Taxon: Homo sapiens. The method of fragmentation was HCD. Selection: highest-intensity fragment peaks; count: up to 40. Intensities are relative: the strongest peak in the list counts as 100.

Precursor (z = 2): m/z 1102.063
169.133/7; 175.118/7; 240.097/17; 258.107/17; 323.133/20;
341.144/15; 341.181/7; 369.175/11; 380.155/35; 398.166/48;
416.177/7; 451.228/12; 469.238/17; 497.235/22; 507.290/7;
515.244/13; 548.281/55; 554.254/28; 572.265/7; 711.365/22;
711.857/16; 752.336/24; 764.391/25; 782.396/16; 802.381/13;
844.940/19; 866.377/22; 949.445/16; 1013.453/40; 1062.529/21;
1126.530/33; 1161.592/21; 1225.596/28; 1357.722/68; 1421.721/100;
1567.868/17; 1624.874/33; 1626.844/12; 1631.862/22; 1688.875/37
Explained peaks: {"175.12": "y1", "451.23": "y3", "548.28": "y4", "752.34": "y6", "866.38": "y7", "1013.45": "y8", "1126.53": "y9", "1225.60": "y10", "1421.72": "y12", "711.37": "y12^2", "1631.86": "y14", "1688.88": "y15", "844.94": "y15^2", "258.11": "b2", "416.18": "b4", "515.24": "b5", "572.27": "b6", "782.40": "b8", "802.38": "y7-64", "949.45": "y8-64", "1062.53": "y9-64", "1357.72": "y12-64", "1624.87": "y15-64", "240.10": "b2-18", "341.14": "b3-18", "398.17": "b4-18", "497.24": "b5-18", "554.25": "b6-18", "764.39": "b8-18"}
Plausible peptides:
1. EQTGVGPLPVVLFNGM[+15.9949]PFER (high, 99%)
Modifications: oxidation on M16
Calculated mass: 2202.1143 Da
Explained intensity: 82%
Organism: Homo sapiens
Observed mass: 2202.111 Da